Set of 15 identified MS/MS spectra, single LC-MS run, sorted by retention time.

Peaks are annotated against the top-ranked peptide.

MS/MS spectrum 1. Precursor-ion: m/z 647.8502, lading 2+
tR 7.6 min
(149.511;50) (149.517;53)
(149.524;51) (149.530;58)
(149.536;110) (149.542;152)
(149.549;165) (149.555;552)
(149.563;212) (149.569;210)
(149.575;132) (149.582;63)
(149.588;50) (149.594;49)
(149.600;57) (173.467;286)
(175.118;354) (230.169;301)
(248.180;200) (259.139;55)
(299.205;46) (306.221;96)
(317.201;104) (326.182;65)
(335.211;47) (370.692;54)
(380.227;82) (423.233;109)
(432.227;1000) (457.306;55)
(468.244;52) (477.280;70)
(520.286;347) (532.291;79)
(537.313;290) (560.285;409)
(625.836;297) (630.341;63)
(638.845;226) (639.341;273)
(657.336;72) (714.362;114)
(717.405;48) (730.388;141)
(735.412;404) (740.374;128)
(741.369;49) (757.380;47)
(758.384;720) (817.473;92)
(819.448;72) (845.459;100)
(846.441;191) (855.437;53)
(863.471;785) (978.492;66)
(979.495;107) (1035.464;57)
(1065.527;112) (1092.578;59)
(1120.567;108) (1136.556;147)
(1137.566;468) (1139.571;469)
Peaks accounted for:
mz,ion
432.227,b2+
863.471,y8+
758.384,b5+
560.285,b3+
735.412,y7+
175.118,y1+
520.286,y5-NH3+
230.169,cleaved tag
537.313,y5+
639.341,precursor-NH3++
638.845,precursor-H2O++
846.441,y8-NH3+
730.388,a5+
740.374,b5-H2O+
423.233,y4-NH3+
317.201,b1+
845.459,y8-H2O+
532.291,a3+
657.336,b4+
978.492,y9+
326.182,y3-NH3+
855.437,b6+
717.405,y7-H2O+
Match: (+229.16)-SDQPTPPPAR - almost certain
Mods: a TMT 6/10/11-plex tag on the N-terminus; Calculated mass: 1293.6880 Da; Precursor mass error: -1.7 ppm; Species: Chaetomium thermophilum; Order taken from the database: P7-A9

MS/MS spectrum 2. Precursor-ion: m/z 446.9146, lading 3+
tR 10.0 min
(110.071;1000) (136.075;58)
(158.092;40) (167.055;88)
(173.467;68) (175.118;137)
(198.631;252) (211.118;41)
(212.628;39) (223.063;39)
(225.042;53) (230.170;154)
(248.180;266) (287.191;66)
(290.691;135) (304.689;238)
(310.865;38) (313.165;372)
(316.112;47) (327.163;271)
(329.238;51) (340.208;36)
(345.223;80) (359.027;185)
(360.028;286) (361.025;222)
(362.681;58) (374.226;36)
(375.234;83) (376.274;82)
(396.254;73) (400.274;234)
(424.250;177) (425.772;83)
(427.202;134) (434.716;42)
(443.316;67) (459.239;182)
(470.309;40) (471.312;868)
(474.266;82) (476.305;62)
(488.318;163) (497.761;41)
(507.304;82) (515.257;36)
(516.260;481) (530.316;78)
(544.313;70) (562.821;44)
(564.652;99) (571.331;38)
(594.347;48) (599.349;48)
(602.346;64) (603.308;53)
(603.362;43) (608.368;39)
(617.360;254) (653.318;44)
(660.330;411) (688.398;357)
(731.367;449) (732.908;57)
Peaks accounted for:
mz,ion
110.071,imm(H)
471.312,b3+
731.367,y7+
660.330,y6+
304.689,b4++
400.274,b2+
230.170,cleaved tag
175.118,y1+
474.266,y4+
345.223,y3+
443.316,a3+
603.308,y5+
329.238,b1+
316.112,int(GEE)
434.716,y8++
497.761,b8++
158.092,y1-NH3+
608.368,b4+
340.208,b5++
Match: (+229.16)-VAAHAGEELGR - almost certain
Mods: a TMT 6/10/11-plex tag on the N-terminus; Calculated mass: 1337.7255 Da; Precursor mass error: -2.6 ppm; Species: Chaetomium thermophilum; Order taken from the database: L9-G10

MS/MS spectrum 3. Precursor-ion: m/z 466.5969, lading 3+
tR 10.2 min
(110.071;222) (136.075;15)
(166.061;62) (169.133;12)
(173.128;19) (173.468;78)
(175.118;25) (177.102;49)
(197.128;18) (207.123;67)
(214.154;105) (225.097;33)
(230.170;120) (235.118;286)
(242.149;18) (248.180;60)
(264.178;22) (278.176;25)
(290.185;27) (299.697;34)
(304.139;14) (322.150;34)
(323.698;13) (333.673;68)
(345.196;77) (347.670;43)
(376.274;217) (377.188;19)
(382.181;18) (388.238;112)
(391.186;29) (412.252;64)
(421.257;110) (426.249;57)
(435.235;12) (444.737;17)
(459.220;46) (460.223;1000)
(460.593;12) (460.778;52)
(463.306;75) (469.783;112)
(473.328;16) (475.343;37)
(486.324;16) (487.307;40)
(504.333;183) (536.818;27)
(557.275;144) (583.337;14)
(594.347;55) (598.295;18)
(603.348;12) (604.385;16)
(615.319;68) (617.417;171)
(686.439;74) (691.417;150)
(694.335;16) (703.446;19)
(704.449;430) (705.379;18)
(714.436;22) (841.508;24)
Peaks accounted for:
mz,ion
460.223,b2+
704.449,y4+
235.118,int(PH)
110.071,imm(H)
376.274,y1+
504.333,y2+
617.417,y3+
557.275,b3+
230.170,cleaved tag
469.783,y6++
421.257,y5++
214.154,int(LQ-CO)
345.196,b1+
686.439,y4-H2O+
207.123,int(PH-CO)
412.252,y5-H2O++
460.778,y6-H2O++
347.670,b4++
487.307,y2-NH3+
322.150,int(PHS)
225.097,int(HS)
391.186,b5++
841.508,y5+
382.181,b5-H2O++
242.149,int(LQ)
486.324,y2-H2O+
694.335,b4+
304.139,int(PHS-H2O)
435.235,int(PHSL)
460.593,precursor-H2O+++
Match: (+229.16)-DDPHSLQK(+229.16) - almost certain
Mods: a TMT 6/10/11-plex tag on the N-terminus and a TMT 6/10/11-plex tag on K8; Calculated mass: 1396.7716 Da; Precursor mass error: -2.0 ppm; Species: Chaetomium thermophilum; Order taken from the database: none

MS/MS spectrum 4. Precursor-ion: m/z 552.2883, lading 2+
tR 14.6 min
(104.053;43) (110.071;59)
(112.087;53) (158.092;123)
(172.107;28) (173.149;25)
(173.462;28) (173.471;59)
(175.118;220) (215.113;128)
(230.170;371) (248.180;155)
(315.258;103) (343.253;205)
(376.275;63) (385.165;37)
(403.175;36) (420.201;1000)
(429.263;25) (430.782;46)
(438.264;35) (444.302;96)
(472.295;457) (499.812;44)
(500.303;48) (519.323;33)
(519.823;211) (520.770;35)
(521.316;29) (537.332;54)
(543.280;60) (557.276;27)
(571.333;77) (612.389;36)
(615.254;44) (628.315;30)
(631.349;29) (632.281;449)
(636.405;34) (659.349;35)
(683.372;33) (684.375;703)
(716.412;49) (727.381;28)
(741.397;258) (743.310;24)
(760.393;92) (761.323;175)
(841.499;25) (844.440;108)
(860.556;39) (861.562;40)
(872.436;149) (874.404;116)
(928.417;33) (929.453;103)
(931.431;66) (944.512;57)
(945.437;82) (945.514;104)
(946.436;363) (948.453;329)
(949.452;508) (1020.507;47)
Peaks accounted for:
mz,ion
420.201,y4+
684.375,b4+
472.295,b2+
632.281,y6+
230.170,cleaved tag
741.397,b5+
175.118,y1+
343.253,b1+
761.323,y7+
872.436,b6+
215.113,y2-NH3+
158.092,y1-NH3+
844.440,a6+
929.453,b7+
315.258,a1+
444.302,a2+
543.280,precursor-H2O++
112.087,imm(R-NH3)
615.254,y6-NH3+
104.053,imm(M)
403.175,y4-NH3+
743.310,y7-H2O+
Match: (+229.16)-LEPDGMGR - almost certain
Mods: a TMT 6/10/11-plex tag on the N-terminus; Calculated mass: 1102.5644 Da; Precursor mass error: -2.1 ppm; Species: Chaetomium thermophilum; Order taken from the database: P3-D4

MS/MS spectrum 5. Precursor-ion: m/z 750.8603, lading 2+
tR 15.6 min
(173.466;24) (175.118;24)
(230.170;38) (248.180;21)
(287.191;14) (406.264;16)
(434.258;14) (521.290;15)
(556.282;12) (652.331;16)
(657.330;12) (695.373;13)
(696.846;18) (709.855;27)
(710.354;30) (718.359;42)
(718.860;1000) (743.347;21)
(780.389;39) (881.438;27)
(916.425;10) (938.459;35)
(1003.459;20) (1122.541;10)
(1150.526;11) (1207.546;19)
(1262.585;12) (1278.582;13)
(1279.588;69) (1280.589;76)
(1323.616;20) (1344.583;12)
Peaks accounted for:
mz,ion
718.860,precursor-CH4SO++
780.389,b5+
230.170,cleaved tag
938.459,b7+
881.438,b6+
175.118,y1+
1003.459,y10-CH4SO+
652.331,b4+
406.264,a2+
521.290,b3+
287.191,b1+
434.258,b2+
556.282,y6-CH4SO+
657.330,y7-CH4SO+
1150.526,y11-CH4SO+
1122.541,b9+
916.425,y9-CH4SO+
Match: (+229.16)-GFSMQTGPSGM(+15.99)R - highly likely
Mods: a TMT 6/10/11-plex tag on the N-terminus and oxidation on M11; Calculated mass: 1499.7064 Da; Precursor mass error: -0.2 ppm; Species: Chaetomium thermophilum; Order taken from the database: P8-S9, G10-M11

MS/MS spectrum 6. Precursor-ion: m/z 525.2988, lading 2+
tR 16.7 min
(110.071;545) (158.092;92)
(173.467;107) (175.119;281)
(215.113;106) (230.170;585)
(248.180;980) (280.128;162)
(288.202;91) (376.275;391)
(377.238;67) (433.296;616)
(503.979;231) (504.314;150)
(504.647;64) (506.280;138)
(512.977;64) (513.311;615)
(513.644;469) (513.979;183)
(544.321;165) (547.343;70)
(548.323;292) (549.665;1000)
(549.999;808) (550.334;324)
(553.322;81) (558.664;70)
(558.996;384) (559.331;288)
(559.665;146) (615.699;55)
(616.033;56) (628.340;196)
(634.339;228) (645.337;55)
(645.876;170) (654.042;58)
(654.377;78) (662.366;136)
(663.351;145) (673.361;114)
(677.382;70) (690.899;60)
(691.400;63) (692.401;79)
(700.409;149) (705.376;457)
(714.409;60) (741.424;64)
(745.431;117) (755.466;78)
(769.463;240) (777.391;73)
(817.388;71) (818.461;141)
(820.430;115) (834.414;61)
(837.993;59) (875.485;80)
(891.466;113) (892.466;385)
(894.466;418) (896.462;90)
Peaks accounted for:
mz,ion
230.170,cleaved tag
705.376,b4+
175.119,y1+
634.339,b3+
544.321,y5+
818.461,b5+
506.280,b2+
673.361,y6+
215.113,y2-NH3+
158.092,y1-NH3+
875.485,b6+
677.382,a4+
377.238,b1+
Match: (+229.16)-FEQAIGR - highly likely
Mods: a TMT 6/10/11-plex tag on the N-terminus; Calculated mass: 1048.5868 Da; Precursor mass error: -3.6 ppm; Species: Chaetomium thermophilum; Order taken from the database: none

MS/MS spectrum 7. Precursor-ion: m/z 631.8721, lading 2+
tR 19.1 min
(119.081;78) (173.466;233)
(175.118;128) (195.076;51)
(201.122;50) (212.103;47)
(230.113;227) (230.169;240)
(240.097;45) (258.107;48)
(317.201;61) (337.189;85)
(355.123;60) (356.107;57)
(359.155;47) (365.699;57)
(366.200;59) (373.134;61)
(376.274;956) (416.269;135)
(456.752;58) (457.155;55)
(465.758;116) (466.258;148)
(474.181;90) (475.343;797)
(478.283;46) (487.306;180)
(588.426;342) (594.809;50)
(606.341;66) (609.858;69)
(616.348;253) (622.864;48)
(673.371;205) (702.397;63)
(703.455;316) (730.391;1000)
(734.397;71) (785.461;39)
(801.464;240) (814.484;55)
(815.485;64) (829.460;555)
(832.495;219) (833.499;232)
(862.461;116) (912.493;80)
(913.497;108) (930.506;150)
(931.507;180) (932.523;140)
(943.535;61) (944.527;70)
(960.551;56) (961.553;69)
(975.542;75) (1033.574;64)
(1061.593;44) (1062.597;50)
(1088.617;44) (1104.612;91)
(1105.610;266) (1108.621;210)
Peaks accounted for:
mz,ion
230.169,cleaved tag
932.523,y7+
175.118,y1+
862.461,b5+
975.542,b6+
734.397,b4+
606.341,b3+
622.864,precursor-H2O++
478.283,b2+
1088.617,b7+
785.461,y6+
Match: (+229.16)-TFQQQILR - highly likely
Mods: a TMT 6/10/11-plex tag on the N-terminus; Calculated mass: 1261.7346 Da; Precursor mass error: -3.9 ppm; Species: Chaetomium thermophilum; Order taken from the database: none
Likely co-fragmented peptide: (+229.16)-SVAEGGVTQEDLVK(+229.16), charge 3, m/z 630.69; its peaks: y1+ 376.274, b2+ 416.269, y2+ 475.343, b3+ 487.306, y3+ 588.426, b4+ 616.348, b5+ 673.371, y4+ 703.455, b6+ 730.391, b7+ 829.460, y5+ 832.495, b8+ 930.506, y6+ 960.551, y7+ 1061.593

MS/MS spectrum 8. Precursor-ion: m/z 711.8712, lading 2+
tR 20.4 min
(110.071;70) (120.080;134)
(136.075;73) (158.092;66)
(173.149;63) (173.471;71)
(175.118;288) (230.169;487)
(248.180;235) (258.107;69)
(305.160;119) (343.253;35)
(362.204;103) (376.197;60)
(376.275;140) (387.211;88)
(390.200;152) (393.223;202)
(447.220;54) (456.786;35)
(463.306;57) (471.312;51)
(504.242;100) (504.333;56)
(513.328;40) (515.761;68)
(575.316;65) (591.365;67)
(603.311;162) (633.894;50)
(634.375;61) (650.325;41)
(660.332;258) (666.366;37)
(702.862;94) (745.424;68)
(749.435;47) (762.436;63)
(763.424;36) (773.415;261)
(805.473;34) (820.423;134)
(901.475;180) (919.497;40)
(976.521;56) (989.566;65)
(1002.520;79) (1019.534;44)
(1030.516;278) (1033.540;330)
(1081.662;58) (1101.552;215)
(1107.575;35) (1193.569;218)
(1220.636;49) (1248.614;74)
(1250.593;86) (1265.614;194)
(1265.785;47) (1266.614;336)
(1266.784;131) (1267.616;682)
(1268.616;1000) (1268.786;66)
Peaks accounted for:
mz,ion
230.169,cleaved tag
1033.540,y10+
175.118,y1+
1030.516,b8+
773.415,b6+
660.332,b5+
1101.552,b9+
393.223,y3+
901.475,b7+
603.311,b4+
390.200,b1+
120.080,imm(F)
820.423,y7+
305.160,y2-NH3+
362.204,a1+
504.242,b3+
702.862,precursor-H2O++
1002.520,a8+
1248.614,b10+
745.424,a6+
158.092,y1-NH3+
575.316,a4+
376.197,y3-NH3+
976.521,y9+
447.220,b2+
650.325,y5+
919.497,y8+
Match: (+229.16)-C(+57.02)GGVGLQEAFR - almost certain
Mods: a TMT 6/10/11-plex tag on the N-terminus and carbamidomethylation on C1; Calculated mass: 1421.7288 Da; Precursor mass error: -0.7 ppm; Species: Chaetomium thermophilum; Order taken from the database: none

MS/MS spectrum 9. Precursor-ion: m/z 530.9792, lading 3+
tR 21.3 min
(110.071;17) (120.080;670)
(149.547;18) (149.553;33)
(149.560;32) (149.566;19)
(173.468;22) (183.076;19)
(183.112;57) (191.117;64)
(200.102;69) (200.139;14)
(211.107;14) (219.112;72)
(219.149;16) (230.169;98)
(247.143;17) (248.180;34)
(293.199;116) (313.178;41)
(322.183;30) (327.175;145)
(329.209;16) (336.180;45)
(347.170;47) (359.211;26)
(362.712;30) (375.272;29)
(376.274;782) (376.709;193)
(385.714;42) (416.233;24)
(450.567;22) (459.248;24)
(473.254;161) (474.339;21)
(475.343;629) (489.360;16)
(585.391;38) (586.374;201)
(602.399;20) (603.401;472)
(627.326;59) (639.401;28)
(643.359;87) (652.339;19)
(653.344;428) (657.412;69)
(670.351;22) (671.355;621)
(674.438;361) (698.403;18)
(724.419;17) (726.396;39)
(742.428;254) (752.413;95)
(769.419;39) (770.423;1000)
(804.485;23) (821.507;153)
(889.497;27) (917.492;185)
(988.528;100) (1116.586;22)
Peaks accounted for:
mz,ion
770.423,b6+
376.274,y1+
120.080,imm(F)
475.343,y2+
671.355,b5+
603.401,y3+
653.344,b5-H2O+
674.438,y4+
742.428,a6+
586.374,y3-NH3+
917.492,b7+
473.254,b3+
821.507,y5+
988.528,b8+
230.169,cleaved tag
752.413,b6-H2O+
643.359,a5+
219.112,int(FA)
200.102,int(AQ)
657.412,y4-NH3+
191.117,int(FA-CO)
347.170,int(FAQ)
585.391,y3-H2O+
889.497,a7+
359.211,b1+
416.233,b2+
804.485,y5-NH3+
1116.586,b9+
247.143,int(VF)
329.209,y4-NH3++
219.149,int(VF-CO)
Match: (+229.16)-EGGPTVFAQVK(+229.16) - almost certain
Mods: a TMT 6/10/11-plex tag on the N-terminus and a TMT 6/10/11-plex tag on K11; Calculated mass: 1589.9183 Da; Precursor mass error: -1.6 ppm; Species: Chaetomium thermophilum; Order taken from the database: P4-T5

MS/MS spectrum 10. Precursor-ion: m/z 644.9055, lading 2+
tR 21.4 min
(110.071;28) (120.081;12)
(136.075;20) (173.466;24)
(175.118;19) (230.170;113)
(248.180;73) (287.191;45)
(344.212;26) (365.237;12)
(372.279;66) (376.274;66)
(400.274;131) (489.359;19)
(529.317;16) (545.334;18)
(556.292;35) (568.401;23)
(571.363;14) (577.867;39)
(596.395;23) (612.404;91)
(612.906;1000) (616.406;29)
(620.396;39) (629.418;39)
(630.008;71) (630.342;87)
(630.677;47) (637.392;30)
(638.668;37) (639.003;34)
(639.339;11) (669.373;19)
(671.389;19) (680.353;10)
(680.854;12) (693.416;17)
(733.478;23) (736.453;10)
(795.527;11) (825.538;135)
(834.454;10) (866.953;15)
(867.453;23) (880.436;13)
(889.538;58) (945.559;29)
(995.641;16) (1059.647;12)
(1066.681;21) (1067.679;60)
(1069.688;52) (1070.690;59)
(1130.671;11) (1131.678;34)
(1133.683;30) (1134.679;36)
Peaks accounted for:
mz,ion
612.906,precursor-CH4SO++
825.538,y6-CH4SO+
400.274,b2+
230.170,cleaved tag
376.274,y1+
372.279,a2+
889.538,y6+
287.191,b1+
629.418,y4-CH4SO+
568.401,a4+
596.395,b4+
489.359,y2+
693.416,y4+
736.453,b6-CH4SO+
Match: (+229.16)-GLPVGM(+15.99)LK(+229.16) - highly likely
Mods: a TMT 6/10/11-plex tag on the N-terminus, oxidation on M6 and a TMT 6/10/11-plex tag on K8; Calculated mass: 1287.7990 Da; Precursor mass error: -2.0 ppm; Species: Chaetomium thermophilum; Order taken from the database: P3-V4, G5-M6

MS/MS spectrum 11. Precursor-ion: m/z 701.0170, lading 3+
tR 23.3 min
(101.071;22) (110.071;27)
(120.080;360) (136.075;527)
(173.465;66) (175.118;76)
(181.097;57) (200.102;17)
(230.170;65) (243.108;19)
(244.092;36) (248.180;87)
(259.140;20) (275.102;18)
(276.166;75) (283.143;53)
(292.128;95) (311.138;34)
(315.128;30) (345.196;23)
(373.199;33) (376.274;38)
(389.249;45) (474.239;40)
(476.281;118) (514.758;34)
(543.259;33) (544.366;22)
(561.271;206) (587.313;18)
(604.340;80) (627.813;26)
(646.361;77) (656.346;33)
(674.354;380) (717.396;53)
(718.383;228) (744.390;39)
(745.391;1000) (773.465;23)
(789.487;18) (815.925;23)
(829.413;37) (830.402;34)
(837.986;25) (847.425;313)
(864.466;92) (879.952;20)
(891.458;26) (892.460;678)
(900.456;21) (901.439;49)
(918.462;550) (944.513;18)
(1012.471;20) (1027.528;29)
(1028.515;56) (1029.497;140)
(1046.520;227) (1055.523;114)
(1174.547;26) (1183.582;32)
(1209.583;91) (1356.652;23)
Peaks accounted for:
mz,ion
745.391,b5+
892.460,b6+
918.462,y8+
136.075,imm(Y)
674.354,b4+
120.080,imm(F)
847.425,y7+
718.383,y6+
1046.520,y9+
561.271,b3+
1029.497,y9-NH3+
476.281,y4+
1055.523,b7+
292.128,int(YQ)
864.466,a6+
1209.583,y10+
604.340,y5+
646.361,a4+
175.118,y1+
276.166,y2+
230.170,cleaved tag
1028.515,y9-H2O+
717.396,a5+
283.143,int(FY-CO)
901.439,y8-NH3+
389.249,y3+
474.239,b2+
829.413,y7-H2O+
244.092,int(EN)
514.758,y9-H2O++
830.402,y7-NH3+
311.138,int(FY)
543.259,b3-H2O+
656.346,b4-H2O+
1183.582,b8+
315.128,int(AEN)
1027.528,a7+
345.196,b1+
1356.652,y11+
101.071,imm(Q)
900.456,y8-H2O+
259.140,y2-NH3+
243.108,int(NQ)
587.313,y5-NH3+
200.102,int(QA)
Match: (+229.16)-DESIAFYQAENQSLTR - almost certain
Mods: a TMT 6/10/11-plex tag on the N-terminus; Calculated mass: 2100.0327 Da; Precursor mass error: -1.7 ppm; Species: Chaetomium thermophilum; Order taken from the database: none

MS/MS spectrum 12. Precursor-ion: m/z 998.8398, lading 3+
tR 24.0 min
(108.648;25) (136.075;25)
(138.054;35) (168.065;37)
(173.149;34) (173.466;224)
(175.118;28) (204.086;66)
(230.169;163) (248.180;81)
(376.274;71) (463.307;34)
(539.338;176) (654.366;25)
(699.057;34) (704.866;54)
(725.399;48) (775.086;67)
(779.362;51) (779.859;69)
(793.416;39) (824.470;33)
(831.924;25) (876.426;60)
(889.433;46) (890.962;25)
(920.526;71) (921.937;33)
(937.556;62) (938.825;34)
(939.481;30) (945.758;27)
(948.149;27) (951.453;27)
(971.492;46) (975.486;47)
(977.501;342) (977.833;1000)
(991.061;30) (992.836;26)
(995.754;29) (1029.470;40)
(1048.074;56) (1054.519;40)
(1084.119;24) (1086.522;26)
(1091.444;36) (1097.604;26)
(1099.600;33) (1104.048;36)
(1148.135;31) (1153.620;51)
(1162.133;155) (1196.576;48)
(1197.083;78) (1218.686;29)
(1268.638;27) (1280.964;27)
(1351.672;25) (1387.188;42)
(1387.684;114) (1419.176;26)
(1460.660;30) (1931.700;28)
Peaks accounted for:
mz,ion
977.833,precursor-CH4SO+++ M+1
977.501,precursor-CH4SO+++
539.338,y2+
230.169,cleaved tag
920.526,y12++
376.274,y1+
937.556,y6+
1153.620,y8+
725.399,y4+
1029.470,b14++
1091.444,b8-CH4SO+
824.470,y5+
1268.638,y9+
992.836,precursor-H2O+++
136.075,imm(Y)
654.366,y3+
Match: (+229.16)-TGM(+15.99)SC(+57.02)EEDLTK(+229.16)DTDIVADYK(+229.16) - highly likely
Mods: a TMT 6/10/11-plex tag on the N-terminus, oxidation on M3, carbamidomethylation on C5, a TMT 6/10/11-plex tag on K11 and a TMT 6/10/11-plex tag on K20; Calculated mass: 2993.4818 Da; Precursor mass error: +5.3 ppm; Species: Chaetomium thermophilum; Order taken from the database: T1-D8, L9-K11, T13-D14

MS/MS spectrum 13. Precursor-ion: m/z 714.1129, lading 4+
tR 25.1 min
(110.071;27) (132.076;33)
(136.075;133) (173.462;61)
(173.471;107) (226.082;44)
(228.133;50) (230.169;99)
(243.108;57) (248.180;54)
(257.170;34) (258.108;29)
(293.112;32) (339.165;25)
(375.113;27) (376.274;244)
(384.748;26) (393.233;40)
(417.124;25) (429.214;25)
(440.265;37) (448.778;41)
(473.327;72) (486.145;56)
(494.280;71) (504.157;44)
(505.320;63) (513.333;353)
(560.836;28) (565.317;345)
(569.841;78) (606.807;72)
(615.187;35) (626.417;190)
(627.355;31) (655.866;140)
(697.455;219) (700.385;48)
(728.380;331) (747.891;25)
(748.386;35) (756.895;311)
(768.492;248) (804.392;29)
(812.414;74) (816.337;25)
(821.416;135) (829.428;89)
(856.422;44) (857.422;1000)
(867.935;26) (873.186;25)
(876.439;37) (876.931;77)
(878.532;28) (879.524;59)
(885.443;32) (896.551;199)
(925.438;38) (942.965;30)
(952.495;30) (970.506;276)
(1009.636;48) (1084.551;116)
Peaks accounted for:
mz,ion
857.422,b5+
513.333,y2+
565.317,b3+
728.380,b4+
756.895,y12++
970.506,b6+
768.492,y5+
376.274,y1+
697.455,y4+
896.551,y6+
626.417,y3+
655.866,y10++
821.416,y13++
136.075,imm(Y)
1084.551,b7+
230.169,cleaved tag
829.428,a5+
569.841,y8++
876.931,y14-NH3++
812.414,y13-H2O++
494.280,b2+
505.320,y7++
879.524,y6-NH3+
243.108,int(NQ)
228.133,int(LN)
700.385,a4+
1009.636,y7+
448.778,y6++
393.233,b1+
876.439,y14-H2O++
440.265,y6-NH3++
748.386,y12-NH3++
257.170,y2++
885.443,y14++
293.112,int(YE)
627.355,y9++
952.495,b6-H2O+
258.108,int(QE)
560.836,y8-H2O++
110.071,imm(H)
375.113,int(SDGD)
384.748,y5++
417.124,int(DGDE)
747.891,y12-H2O++
Match: (+229.16)-YTAYELNQESDGDEIQAALHK(+229.16) - almost certain
Mods: a TMT 6/10/11-plex tag on the N-terminus and a TMT 6/10/11-plex tag on K21; Calculated mass: 2852.4234 Da; Precursor mass error: -0.3 ppm; Species: Chaetomium thermophilum; Order taken from the database: S10-D11

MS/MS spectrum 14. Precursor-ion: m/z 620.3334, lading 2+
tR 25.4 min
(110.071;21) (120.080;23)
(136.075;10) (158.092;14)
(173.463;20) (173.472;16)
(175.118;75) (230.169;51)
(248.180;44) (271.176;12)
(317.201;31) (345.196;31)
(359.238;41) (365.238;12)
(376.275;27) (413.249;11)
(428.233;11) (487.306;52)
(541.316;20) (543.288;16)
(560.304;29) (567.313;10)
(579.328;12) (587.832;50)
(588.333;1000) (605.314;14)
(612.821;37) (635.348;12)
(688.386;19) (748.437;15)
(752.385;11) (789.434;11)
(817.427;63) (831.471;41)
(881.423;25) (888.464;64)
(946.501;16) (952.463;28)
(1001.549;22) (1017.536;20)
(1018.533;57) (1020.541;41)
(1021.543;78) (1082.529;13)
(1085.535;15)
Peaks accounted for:
mz,ion
588.333,precursor-CH4SO++
175.118,y1+
888.464,b6-CH4SO+
817.427,b5-CH4SO+
230.169,cleaved tag
359.238,y3+
831.471,y7-CH4SO+
317.201,a1+
345.196,b1+
952.463,b6+
881.423,b5+
120.080,imm(F)
1001.549,b7-CH4SO+
541.316,b3-CH4SO+
688.386,b4-CH4SO+
748.437,y6+
605.314,b3+
158.092,y1-NH3+
635.348,y5+
271.176,y2-NH3+
752.385,b4+
428.233,b2-CH4SO+
Match: (+229.16)-DM(+15.99)IFEALR - highly likely
Mods: a TMT 6/10/11-plex tag on the N-terminus and oxidation on M2; Calculated mass: 1238.6532 Da; Precursor mass error: -0.8 ppm; Species: Chaetomium thermophilum; Order taken from the database: none

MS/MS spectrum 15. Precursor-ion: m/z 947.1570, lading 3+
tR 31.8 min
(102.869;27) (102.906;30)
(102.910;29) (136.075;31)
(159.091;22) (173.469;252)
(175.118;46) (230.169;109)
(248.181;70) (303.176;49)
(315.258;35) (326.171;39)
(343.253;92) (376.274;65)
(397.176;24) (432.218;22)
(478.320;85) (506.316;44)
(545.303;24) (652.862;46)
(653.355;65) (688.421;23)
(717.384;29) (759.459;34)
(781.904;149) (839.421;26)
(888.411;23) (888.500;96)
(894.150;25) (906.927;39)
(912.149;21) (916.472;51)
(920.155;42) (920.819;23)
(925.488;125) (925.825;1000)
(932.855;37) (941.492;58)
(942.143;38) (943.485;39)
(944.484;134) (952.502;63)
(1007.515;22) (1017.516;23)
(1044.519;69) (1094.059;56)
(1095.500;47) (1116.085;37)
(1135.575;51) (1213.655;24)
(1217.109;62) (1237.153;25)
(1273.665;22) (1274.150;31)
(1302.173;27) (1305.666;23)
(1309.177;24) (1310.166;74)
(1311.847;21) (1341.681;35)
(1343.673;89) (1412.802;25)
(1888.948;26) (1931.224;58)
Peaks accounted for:
mz,ion
925.825,precursor-CH4SO+++
781.904,y11++
944.484,y14++
230.169,cleaved tag
888.500,b6-CH4SO+
343.253,b1+
478.320,a2+
1044.519,y16++
653.355,b3+
952.502,b6+
1094.059,y17++
303.176,y3+
652.862,y9++
175.118,y1+
506.316,b2+
326.171,int(PLD)
315.258,a1+
759.459,b5-CH4SO+
136.075,imm(Y)
717.384,y10++
839.421,y12++
545.303,y5+
688.421,b4-CH4SO+
432.218,y4+
Match: (+229.16)-LYM(+15.99)VAEPLDEELC(+57.02)K(+229.16)EIEAGR - almost certain
Mods: a TMT 6/10/11-plex tag on the N-terminus, oxidation on M3, carbamidomethylation on C13 and a TMT 6/10/11-plex tag on K14; Calculated mass: 2838.4549 Da; Precursor mass error: -2.0 ppm; Species: Chaetomium thermophilum; Order taken from the database: A5-E6, P7-L8, L12-E15, A18-G19

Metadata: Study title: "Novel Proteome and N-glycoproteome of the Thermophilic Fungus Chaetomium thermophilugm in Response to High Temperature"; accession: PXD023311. Organism(s): Thermochaetoides thermophila. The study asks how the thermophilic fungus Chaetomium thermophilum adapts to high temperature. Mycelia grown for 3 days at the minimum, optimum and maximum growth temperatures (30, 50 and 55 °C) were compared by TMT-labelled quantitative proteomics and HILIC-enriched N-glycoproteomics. Sample details: strain: CGMCC 3.17990; material: mycelium; medium: CCM medium; time: 3 days growth; temperature: 30, 50 and 55 °C mixed in one TMT set; fraction: 7. Enzymatic digestion was performed using trypsin. Instrument used: Q Exactive Plus. Fragmentation used: HCD.